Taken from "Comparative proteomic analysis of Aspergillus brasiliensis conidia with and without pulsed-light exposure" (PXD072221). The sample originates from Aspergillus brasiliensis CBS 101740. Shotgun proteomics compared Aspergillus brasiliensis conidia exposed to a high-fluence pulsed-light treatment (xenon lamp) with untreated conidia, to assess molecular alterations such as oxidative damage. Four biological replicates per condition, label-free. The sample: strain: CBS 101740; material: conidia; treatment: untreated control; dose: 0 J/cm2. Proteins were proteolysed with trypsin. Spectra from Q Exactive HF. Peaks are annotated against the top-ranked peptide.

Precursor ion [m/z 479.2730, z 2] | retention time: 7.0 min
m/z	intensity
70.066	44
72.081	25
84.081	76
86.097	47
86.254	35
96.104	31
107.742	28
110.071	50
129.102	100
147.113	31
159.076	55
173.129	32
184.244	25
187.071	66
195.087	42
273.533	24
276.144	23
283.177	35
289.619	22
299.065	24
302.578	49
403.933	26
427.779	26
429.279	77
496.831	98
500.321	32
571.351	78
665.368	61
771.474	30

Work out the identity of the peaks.
147.113 (y1); 429.279 (y4); 500.321 (y5); 571.351 (y6); 771.474 (y8); 187.071 (b2); 129.102 (y1-H2O); 159.076 (a2); 283.177 (int(PGK)); 70.066 (imm. P); 84.081 (imm. K-NH3); 86.097 (imm. L/I)

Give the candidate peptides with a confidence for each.
DASLAAPGKK
Match probability: 0.99

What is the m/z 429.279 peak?
m/z 429.279: y4, the last 4 residues (PGKK), charge 1+.

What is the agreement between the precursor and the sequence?
From the calculated m/z, 479.2718, an error of +2.5 ppm follows.